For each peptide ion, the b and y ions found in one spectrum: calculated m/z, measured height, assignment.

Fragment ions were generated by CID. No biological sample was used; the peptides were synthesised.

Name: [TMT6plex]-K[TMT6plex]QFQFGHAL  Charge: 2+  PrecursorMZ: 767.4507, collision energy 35
  (1194.703 110) b6
  (1137.682 60) b5
  (990.614 90) b4
  (947.473 10) y8
  (862.555 40) b3
  (819.415 20) y7
  (715.487 30) b2
  (701.903 999) b8 2+
  (672.346 30) y6
  (666.385 909) b7 2+
  (597.855 80) b6 2+
  (587.428 30) b1
  (569.345 50) b5 2+
  (544.288 30) y5
  (495.810 30) b4 2+
  (397.219 30) y4
  (340.198 30) y3

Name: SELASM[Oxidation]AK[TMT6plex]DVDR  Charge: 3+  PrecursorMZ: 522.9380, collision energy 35
  (740.387 10) y11 2+
  (706.308 60) b7
  (696.848 60) b11 2+
  (675.866 999) y10 2+
  (639.334 140) b10 2+
  (635.271 30) b6
  (619.324 579) y9 2+
  (589.800 40) b9 2+
  (583.805 450) y8 2+
  (540.289 100) y7 2+
  (532.286 20) b8 2+
  (504.241 90) y4
  (488.235 80) b5
  (466.772 90) y6 2+
  (431.253 60) y5 2+
  (401.203 80) b4
  (389.214 40) y3
  (330.166 120) b3
  (290.146 90) y2
  (217.082 170) b2
  (175.119 30) y1

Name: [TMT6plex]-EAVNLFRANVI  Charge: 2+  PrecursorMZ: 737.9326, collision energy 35
  (1244.695 30) b9
  (1116.652 430) y10
  (1059.615 20) b7
  (1045.615 220) y9
  (946.547 330) y8
  (903.514 220) b6
  (832.504 100) y7
  (756.445 490) b5
  (719.420 160) y6
  (672.385 799) b10 2+
  (643.361 320) b4
  (622.851 999) b9 2+
  (572.352 60) y5
  (565.830 80) b8 2+
  (530.311 340) b7 2+
  (529.318 280) b3
  (430.250 220) b2
  (360.214 30) y6 2+
  (359.213 280) b1
  (286.679 50) y5 2+
  (231.170 10) y2

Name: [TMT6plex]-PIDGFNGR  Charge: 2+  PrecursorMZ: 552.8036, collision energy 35
  (930.488 541) b7
  (873.467 385) b6
  (778.384 156) y7
  (759.424 530) b5
  (665.300 385) y6
  (612.355 337) b4
  (555.334 132) b3
  (493.252 108) y4
  (440.307 999) b2
  (346.183 120) y3
  (327.223 48) b1
  (275.640 24) y5 2+
  (247.130 24) y4 2+
  (232.140 96) y2
  (175.119 217) y1

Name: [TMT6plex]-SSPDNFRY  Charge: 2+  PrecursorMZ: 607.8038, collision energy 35
  (1033.526 50) b7
  (898.405 100) y7
  (877.425 100) b6
  (811.373 180) y6
  (730.357 230) b5
  (714.321 50) y5
  (616.314 959) b4
  (517.267 999) b7 2+
  (501.287 60) b3
  (485.251 100) y3
  (449.706 10) y7 2+
  (406.190 30) y6 2+
  (404.234 220) b2
  (357.664 10) y5 2+
  (338.182 70) y2
  (317.202 140) b1
  (182.081 40) y1

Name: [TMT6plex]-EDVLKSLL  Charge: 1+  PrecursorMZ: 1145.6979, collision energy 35
  (1014.603 999) b7
  (901.519 527) b6
  (814.487 555) b5
  (460.313 55) y4

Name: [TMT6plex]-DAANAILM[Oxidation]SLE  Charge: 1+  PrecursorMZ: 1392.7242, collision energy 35
  (1245.671 250) b10
  (1132.587 220) b9
  (1048.534 10) y10
  (1045.555 310) b8
  (898.520 859) b7
  (785.435 999) b6
  (672.351 719) b5
  (601.314 350) b4
  (487.271 90) b3
  (416.234 40) b2